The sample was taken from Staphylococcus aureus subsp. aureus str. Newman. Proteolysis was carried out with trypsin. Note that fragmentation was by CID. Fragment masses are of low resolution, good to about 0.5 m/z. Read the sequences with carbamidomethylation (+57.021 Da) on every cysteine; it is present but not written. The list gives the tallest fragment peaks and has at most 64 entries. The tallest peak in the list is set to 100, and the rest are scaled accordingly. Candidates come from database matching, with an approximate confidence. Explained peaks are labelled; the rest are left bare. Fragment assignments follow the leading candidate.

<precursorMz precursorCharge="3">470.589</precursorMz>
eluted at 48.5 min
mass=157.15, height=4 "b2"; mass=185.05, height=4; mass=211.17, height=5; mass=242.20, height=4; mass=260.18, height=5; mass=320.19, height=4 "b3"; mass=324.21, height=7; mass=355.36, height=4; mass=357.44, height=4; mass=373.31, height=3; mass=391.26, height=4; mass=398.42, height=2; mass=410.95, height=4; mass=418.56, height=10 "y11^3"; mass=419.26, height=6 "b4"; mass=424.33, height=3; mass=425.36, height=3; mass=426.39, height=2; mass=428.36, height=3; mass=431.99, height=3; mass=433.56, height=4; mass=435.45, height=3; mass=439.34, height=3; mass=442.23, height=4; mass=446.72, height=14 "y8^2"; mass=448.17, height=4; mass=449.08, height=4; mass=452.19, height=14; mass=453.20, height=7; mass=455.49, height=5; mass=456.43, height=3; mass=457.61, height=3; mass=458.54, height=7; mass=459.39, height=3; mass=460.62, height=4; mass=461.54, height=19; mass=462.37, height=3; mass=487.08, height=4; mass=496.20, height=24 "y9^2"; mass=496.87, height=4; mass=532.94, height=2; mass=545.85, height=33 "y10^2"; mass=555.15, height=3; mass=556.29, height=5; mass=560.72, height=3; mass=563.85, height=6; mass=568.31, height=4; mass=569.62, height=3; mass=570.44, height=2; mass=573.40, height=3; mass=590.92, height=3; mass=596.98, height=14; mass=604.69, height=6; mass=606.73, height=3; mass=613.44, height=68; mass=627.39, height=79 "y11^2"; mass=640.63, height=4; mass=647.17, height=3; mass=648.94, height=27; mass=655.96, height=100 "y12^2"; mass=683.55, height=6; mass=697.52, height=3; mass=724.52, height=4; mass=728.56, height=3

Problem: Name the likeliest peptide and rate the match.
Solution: VGYVVASEHAIEK[Label:13C(6)15N(2)]
Confidence: near certain

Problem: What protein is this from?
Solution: Histidinol-phosphate aminotransferase (hisC, A6QF32), residues 230 to 242.